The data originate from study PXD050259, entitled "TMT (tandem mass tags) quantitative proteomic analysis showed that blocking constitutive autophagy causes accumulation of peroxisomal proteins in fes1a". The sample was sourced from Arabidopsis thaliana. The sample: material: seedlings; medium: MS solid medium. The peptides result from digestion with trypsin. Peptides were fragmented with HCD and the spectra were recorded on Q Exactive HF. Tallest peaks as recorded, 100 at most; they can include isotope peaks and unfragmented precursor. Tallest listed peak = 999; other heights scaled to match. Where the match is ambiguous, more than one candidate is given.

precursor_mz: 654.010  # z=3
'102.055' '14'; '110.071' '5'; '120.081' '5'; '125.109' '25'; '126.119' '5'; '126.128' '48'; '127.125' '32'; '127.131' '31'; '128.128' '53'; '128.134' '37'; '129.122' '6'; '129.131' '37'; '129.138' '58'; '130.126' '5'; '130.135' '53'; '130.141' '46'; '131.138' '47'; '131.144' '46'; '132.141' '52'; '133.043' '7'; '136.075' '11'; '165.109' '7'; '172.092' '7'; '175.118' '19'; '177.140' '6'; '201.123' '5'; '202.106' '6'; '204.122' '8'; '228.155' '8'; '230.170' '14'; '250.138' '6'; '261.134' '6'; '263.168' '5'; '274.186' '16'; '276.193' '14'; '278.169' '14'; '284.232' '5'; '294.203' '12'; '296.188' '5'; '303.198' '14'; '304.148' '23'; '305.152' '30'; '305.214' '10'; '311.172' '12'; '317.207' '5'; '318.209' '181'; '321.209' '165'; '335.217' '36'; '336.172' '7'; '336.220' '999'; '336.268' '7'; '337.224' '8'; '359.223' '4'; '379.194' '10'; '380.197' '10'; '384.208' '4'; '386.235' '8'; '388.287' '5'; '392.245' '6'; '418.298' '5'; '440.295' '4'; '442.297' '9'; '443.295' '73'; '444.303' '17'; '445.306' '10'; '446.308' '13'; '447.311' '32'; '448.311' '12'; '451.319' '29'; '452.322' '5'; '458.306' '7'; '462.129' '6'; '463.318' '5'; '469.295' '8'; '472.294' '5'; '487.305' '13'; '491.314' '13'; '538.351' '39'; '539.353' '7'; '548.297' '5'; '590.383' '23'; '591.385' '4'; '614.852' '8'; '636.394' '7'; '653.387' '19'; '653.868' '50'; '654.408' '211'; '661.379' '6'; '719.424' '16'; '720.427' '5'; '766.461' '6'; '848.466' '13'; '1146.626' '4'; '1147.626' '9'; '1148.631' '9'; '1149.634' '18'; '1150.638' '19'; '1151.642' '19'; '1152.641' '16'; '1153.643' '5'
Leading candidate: [TMTpro]-SVVEEC[Carbamidomethyl]GEDISK[TMTpro], probability 90%
Chemical formula: C70[13C]14H140N16[15N]4O30S
Calculated mass: 1959.0116 Da
Explained intensity: 24%
Backbone bonds with an ion: 8 of 11
Order taken from the database: C6-E8, D9-I10
Fragment assignments:
E immonium: 102.055
reporter ion: 126.119
reporter ion: 126.128
reporter ion: 127.125
reporter ion: 127.131
reporter ion: 128.128
reporter ion: 128.134
reporter ion: 129.131
reporter ion: 129.138
reporter ion: 130.135
reporter ion: 130.141
reporter ion: 131.138
reporter ion: 131.144
reporter ion: 132.141
C(cam) immonium: 133.043
tag ion: 305.214
b1: 392.245
y1: 451.319
y1 M+1: 452.322
a2: 463.318
b2: 491.314
y2: 538.351
y2 M+1: 539.353
b3: 590.383
b3 M+1: 591.385
b4: 719.424
b4 M+1: 720.427
y4: 766.461
b5: 848.466